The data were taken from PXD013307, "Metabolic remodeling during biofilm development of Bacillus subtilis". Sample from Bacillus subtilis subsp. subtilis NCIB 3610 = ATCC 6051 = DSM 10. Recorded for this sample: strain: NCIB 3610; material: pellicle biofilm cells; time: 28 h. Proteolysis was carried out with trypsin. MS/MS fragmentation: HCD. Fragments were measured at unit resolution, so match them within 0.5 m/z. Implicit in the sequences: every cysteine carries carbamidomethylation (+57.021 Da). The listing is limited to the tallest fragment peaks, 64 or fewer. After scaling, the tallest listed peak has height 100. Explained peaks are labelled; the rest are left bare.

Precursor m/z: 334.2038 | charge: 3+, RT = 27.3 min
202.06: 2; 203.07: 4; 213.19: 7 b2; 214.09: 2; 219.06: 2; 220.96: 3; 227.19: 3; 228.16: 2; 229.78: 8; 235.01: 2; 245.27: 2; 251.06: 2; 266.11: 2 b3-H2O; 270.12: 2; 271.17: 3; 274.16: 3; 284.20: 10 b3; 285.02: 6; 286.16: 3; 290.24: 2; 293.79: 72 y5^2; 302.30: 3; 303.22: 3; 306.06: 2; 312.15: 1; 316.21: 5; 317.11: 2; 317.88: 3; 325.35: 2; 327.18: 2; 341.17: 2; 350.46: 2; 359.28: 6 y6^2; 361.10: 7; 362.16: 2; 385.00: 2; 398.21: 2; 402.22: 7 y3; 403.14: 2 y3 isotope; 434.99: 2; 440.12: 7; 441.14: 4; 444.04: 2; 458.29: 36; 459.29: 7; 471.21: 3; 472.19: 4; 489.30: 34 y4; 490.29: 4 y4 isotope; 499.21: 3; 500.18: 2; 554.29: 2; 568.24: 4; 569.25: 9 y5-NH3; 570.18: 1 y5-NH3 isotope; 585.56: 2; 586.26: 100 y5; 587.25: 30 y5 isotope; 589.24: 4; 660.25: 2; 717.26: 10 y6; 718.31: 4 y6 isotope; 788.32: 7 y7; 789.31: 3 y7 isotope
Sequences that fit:
1) VIAMPSVRK, probability 0.99
Modified residues: none | Chemical formula: C44H81N13O11S | Intensity explained: 64% | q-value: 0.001 | Protein: Dihydrolipoyllysine-residue acetyltransferase component of pyruvate dehydrogenase complex (pdhC, P21883) | Position in protein: 140-148 | Protein's organism: Bacillus subtilis